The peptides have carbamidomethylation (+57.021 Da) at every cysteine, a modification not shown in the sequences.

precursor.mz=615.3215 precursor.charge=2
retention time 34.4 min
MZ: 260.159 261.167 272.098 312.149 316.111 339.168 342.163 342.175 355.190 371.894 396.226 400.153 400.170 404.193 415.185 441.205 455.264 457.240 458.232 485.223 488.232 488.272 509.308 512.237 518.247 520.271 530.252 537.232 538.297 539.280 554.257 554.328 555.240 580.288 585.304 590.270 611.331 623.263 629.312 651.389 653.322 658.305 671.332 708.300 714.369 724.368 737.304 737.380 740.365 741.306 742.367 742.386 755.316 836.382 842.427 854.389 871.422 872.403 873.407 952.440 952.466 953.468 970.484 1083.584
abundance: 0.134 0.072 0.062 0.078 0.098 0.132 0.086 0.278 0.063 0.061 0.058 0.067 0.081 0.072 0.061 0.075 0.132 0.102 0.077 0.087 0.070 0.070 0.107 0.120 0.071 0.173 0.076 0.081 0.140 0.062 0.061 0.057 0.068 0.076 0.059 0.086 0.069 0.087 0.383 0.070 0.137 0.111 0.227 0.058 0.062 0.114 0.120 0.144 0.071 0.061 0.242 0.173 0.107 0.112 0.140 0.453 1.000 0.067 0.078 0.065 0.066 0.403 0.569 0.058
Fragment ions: b8 (871.422) | b9 (970.484) | b8-NH3 (854.389) | b9-NH3 (953.468) | b3 (342.175) | b7 (742.367) | b6 (671.332) | b5-H2O (538.297) | b6-H2O (653.322) | y2 (260.159) | b4 (455.264) | b7-H2O (724.368) | int(NQLT) (457.240) | y4 (488.272) | b9-H2O (952.466) | b5-NH3 (539.280) | int(DAEV) (415.185) | b10 (1083.584)
First choice: VNQLTDAEVLQ
How sure: 99%
Competing matches: n/a
Modified residues: none
Explained intensity: 50%
Bonds covered: 7 of 10
Observed mass: 1228.628 Da
Peptide ends: one end was not made by the enzyme
Residues whose order the peaks leave open: V1-Q3, T5-D6

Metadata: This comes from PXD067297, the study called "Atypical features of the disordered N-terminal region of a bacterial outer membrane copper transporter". Organism(s): Caulobacter vibrioides NA1000. Conditions of this sample: strain: NA1000; medium: PYE. Proteolytic enzyme: trypsin. The spectra were recorded on timsTOF Pro.